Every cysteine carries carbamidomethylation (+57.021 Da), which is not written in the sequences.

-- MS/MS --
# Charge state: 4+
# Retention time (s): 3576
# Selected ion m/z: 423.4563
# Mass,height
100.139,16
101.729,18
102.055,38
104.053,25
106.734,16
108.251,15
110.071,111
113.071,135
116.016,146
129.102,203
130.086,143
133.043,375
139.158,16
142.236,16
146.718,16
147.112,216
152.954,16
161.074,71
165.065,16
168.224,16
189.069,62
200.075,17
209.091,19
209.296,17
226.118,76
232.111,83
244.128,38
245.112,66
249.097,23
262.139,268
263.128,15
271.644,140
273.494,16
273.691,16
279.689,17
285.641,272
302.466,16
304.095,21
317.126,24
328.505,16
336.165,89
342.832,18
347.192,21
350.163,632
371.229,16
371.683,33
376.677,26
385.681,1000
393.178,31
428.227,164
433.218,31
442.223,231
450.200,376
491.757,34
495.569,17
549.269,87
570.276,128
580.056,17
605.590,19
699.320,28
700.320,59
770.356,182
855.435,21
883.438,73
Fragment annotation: 147.11 is y1 +K; 262.14 is y2 +D; 393.18 is y3 +M; 450.20 is y4 +G; 549.27 is y5 +V; 433.22 is b3 +REF; 570.28 is b4 +H; 285.64 is b4++; 699.32 is b5 +E; 350.16 is b5++; 770.36 is b6 +A; 385.68 is b6++; 883.44 is b7 +I; 442.22 is b7++; 491.76 is b8++ +V; 129.10 is y1-H2O; 130.09 is y1-NH3; 244.13 is y2-H2O; 245.11 is y2-NH3; 376.68 is b6-H2O++; 161.07 is internal GM-CO; 189.07 is internal GM; 304.10 is internal GMD; 317.13 is internal CVG; 102.06 is imm E; 104.05 is imm M; 110.07 is imm H; 133.04 is imm C(cam)
Possible identities: {"REFHEAIVCVGMDK": "99%"}
Cleavages seen: 11 of 13 | Protein's organism: Equus caballus | Peptide ends: one end was not made by the enzyme

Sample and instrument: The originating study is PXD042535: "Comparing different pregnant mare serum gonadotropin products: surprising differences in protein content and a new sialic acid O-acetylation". The material is from Equus caballus. 50 µg of each product digested by modified FASP (3K MWCO filter, DTT reduction, iodoacetamide alkylation) with trypsin or GluC for 16 h, C18 ZipTip desalting; LC-MS/MS on Q Exactive. Recorded for this sample: material: pregnant mare serum gonadotropin product; product: company D. Proteolytic enzyme: trypsin. Source instrument: Q Exactive.